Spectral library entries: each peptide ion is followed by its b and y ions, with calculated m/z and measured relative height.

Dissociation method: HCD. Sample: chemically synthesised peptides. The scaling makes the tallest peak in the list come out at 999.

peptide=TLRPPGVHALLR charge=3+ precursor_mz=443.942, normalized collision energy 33
175.119		885 "y1",
186.124		69 "b3²⁺",
215.139		146 "b2",
288.203		133 "y2",
305.195		876 "y5²⁺",
354.729		34 "y6²⁺",
371.240		140 "b3",
401.287		272 "y3",
429.751		243 "b8²⁺",
465.269		136 "b9²⁺",
472.324		999 "y4",
480.293		146 "y9²⁺",
558.343		174 "y10²⁺",
609.383		262 "y5",
614.885		86 "y11²⁺",
622.367		322 "b6",
721.436		664 "b7"

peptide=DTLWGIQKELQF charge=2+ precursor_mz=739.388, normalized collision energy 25
166.086		320 "y1",
217.082		288 "b2",
294.145		902 "y2",
330.166		642 "b3",
407.229		122 "y3",
453.258		9 "y7²⁺",
471.756		88 "b8²⁺",
516.245		516 "b4",
536.271		725 "y4",
536.277		725 "b9²⁺",
573.267		380 "b5",
574.809		532 "y9²⁺",
592.819		412 "b10²⁺",
631.351		164 "y10²⁺",
656.848		394 "b11²⁺",
664.366		291 "y5",
686.351		268 "b6",
792.425		472 "y6",
814.409		115 "b7",
905.509		165 "y7",
942.504		48 "b8",
962.531		999 "y8",
1071.547		474 "b9",
1148.610		357 "y9",
1184.631		737 "b10",
1261.694		17 "y10",
1312.690		52 "b11"

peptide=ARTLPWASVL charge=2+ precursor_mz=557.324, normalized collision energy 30
132.102		235 "y1",
228.146		20 "b2",
231.170		358 "y2",
270.169		147 "b5²⁺",
318.202		47 "y3",
329.193		23 "b3",
363.208		291 "b6²⁺",
389.239		11 "y4",
398.727		349 "b7²⁺",
442.243		195 "b8²⁺",
442.277		297 "b4",
491.777		29 "b9²⁺",
539.330		54 "b5",
672.372		53 "y6",
725.409		396 "b6",
796.446		544 "b7",
883.478		999 "b8",
982.547		238 "b9"

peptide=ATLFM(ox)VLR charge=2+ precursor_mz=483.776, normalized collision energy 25
173.092		289 "b2",
175.119		125 "y1",
267.657		9 "y4²⁺",
286.176		35 "b3",
288.203		87 "y2",
341.191		194 "y5²⁺",
387.271		147 "y3",
397.733		499 "y6²⁺",
433.245		19 "b4",
448.257		104 "y7²⁺",
534.307		463 "y4",
580.280		12 "b5",
679.348		14 "b6",
681.375		999 "y5",
792.432		5 "b7",
794.459		592 "y6",
895.507		34 "y7"

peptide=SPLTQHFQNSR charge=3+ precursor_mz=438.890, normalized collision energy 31
175.119		64 "y1",
185.092		265 "b2",
262.151		40 "y2",
298.176		38 "b3",
326.164		55 "y5²⁺",
376.194		192 "y3",
394.694		577 "y6²⁺",
458.723		103 "y7²⁺",
504.252		392 "y4",
509.247		782 "y8²⁺",
565.789		999 "y9²⁺",
570.775		17 "b10²⁺",
614.315		186 "y10²⁺",
651.321		699 "y5",
664.341		18 "b6",
788.380		537 "y6",
916.438		111 "y7",
1017.486		69 "y8"

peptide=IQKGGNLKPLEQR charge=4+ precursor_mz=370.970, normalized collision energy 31
175.119		94 "y1",
242.150		15 "b2",
303.178		206 "y2",
321.682		243 "y5²⁺",
385.730		36 "y6²⁺",
413.910		16 "y11³⁺",
427.266		3 "b4",
432.220		140 "y3",
442.272		15 "y7²⁺",
456.597		4 "y12³⁺",
484.288		8 "b5",
499.293		9 "y8²⁺",
527.804		14 "y9²⁺",
545.304		132 "y4",
556.315		144 "y10²⁺",
620.362		28 "y11²⁺",
642.357		999 "y5",
711.415		7 "b7",
770.452		37 "y6",
883.536		3 "y7"

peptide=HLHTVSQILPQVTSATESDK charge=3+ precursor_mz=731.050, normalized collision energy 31
147.113		103 "y1",
251.150		61 "b2",
262.140		31 "y2",
294.666		37 "b5²⁺",
338.182		76 "b6²⁺",
349.172		118 "y3",
388.209		113 "b3",
402.212		609 "b7²⁺",
458.754		464 "b8²⁺",
478.214		53 "y4",
489.257		48 "b4",
515.296		45 "b9²⁺",
579.262		104 "y5",
581.783		456 "y11²⁺",
588.325		139 "b5",
650.299		110 "y6",
675.357		84 "b6",
737.331		223 "y7",
803.416		521 "b7",
838.379		483 "y8",
916.500		450 "b8",
937.447		348 "y9",
1029.584		286 "b9",
1065.506		88 "y10",
1162.559		999 "y11",
1275.643		37 "y12"

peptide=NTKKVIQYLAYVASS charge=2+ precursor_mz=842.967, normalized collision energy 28
193.082		333 "y2",
216.098		210 "b2",
264.119		113 "y3",
344.193		63 "b3",
363.187		157 "y4",
472.288		108 "b4",
488.285		99 "b8²⁺",
526.251		155 "y5",
544.827		166 "b9²⁺",
571.356		396 "b5",
580.345		767 "b10²⁺",
661.877		999 "b11²⁺",
684.440		253 "b6",
711.411		605 "b12²⁺",
746.930		441 "b13²⁺",
790.446		154 "b14²⁺",
812.499		161 "b7",
975.562		220 "b8",
1088.646		268 "b9",
1159.683		452 "b10",
1322.747		317 "b11"

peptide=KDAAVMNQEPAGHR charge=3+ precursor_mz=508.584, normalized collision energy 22
175.119		16 "y1",
185.103		4 "y3²⁺",
244.129		16 "b2",
269.148		378 "y5²⁺",
308.660		9 "b6²⁺",
312.178		6 "y2",
315.166		13 "b3",
333.670		13 "y6²⁺",
365.681		52 "b7²⁺",
369.199		35 "y3",
386.203		39 "b4",
397.699		21 "y7²⁺",
429.711		133 "b8²⁺",
440.236		36 "y4",
454.720		38 "y8²⁺",
485.272		212 "b5",
494.232		180 "b9²⁺",
520.241		44 "y9²⁺",
537.289		999 "y5",
542.758		8 "b10²⁺",
569.775		19 "y10²⁺",
605.293		17 "y11²⁺",
616.312		137 "b6",
640.812		38 "y12²⁺",
666.332		108 "y6",
675.317		10 "b13²⁺",
698.325		125 "y13²⁺",
730.355		67 "b7",
794.390		22 "y7",
858.414		109 "b8",
908.433		9 "y8",
987.456		94 "b9",
1039.474		4 "y9"

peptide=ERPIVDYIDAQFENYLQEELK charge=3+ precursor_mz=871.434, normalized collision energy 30
147.113		368 "y1",
260.197		392 "y2",
437.227		258 "b7²⁺",
518.282		329 "y4",
551.282		267 "b9²⁺",
586.801		207 "b10²⁺",
646.341		440 "y5",
710.383		574 "b6",
724.364		283 "b12²⁺",
756.372		306 "y12²⁺",
759.425		640 "y6",
873.446		999 "b7",
986.531		585 "b8",
1036.531		841 "y8",
1101.557		691 "b9",
1165.573		578 "y9",
1172.595		743 "b10",
1300.653		527 "b11",
1312.642		843 "y10"

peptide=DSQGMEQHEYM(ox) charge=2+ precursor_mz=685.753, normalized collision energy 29
166.053		845 "y1",
203.066		260 "b2",
329.117		319 "y2",
331.125		131 "b3",
388.146		441 "b4",
426.663		13 "y6²⁺",
458.159		36 "y3",
492.184		34 "y7²⁺",
519.187		90 "b5",
520.694		30 "y8²⁺",
521.698		19 "b9²⁺",
584.724		285 "y9²⁺",
595.218		367 "y4",
603.230		16 "b10²⁺",
628.240		70 "y10²⁺",
648.229		43 "b6",
723.277		217 "y5",
776.288		14 "b7",
852.319		508 "y6",
913.347		32 "b8",
983.360		252 "y7",
1040.381		999 "y8",
1042.389		134 "b9",
1168.440		30 "y9",
1205.453		156 "b10"

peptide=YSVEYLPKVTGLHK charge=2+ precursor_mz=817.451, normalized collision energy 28
147.113		109 "y1",
251.103		89 "b2",
284.172		112 "y2",
479.214		209 "b4",
555.325		97 "y5",
642.277		96 "b5",
642.869		99 "y11²⁺",
654.393		71 "y6",
692.403		73 "y12²⁺",
735.919		127 "y13²⁺",
744.398		70 "b13²⁺",
879.541		999 "y8",
992.625		212 "y9",
1155.688		236 "y10",
1284.731		99 "y11"

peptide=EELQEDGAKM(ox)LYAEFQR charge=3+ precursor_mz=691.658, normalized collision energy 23
175.119		42 "y1",
259.092		354 "b2",
303.178		50 "y2",
325.666		54 "y5²⁺",
372.177		98 "b3",
407.198		131 "y6²⁺",
450.246		222 "y3",
463.740		27 "y7²⁺",
500.235		71 "b4",
537.258		72 "y8²⁺",
574.250		109 "b10²⁺",
579.289		350 "y4",
601.305		127 "y9²⁺",
629.278		53 "b5",
630.792		97 "b11²⁺",
636.824		56 "y10²⁺",
650.326		999 "y5",
665.335		322 "y11²⁺",
712.324		67 "b12²⁺",
722.848		596 "y12²⁺",
744.305		15 "b6",
747.843		34 "b13²⁺",
787.369		931 "y13²⁺",
812.364		13 "b14²⁺",
813.389		724 "y6",
851.399		604 "y14²⁺",
872.363		44 "b8",
907.941		664 "y15²⁺",
926.473		167 "y7",
972.462		26 "y16²⁺",
1000.458		49 "b9",
1073.508		50 "y8",
1147.494		24 "b10",
1260.578		27 "b11"

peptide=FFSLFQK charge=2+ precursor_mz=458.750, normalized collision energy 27
147.113		131 "y1",
275.171		87 "y2",
295.144		110 "b2",
422.240		115 "y3",
535.324		86 "y4",
622.356		999 "y5",
769.424		292 "y6"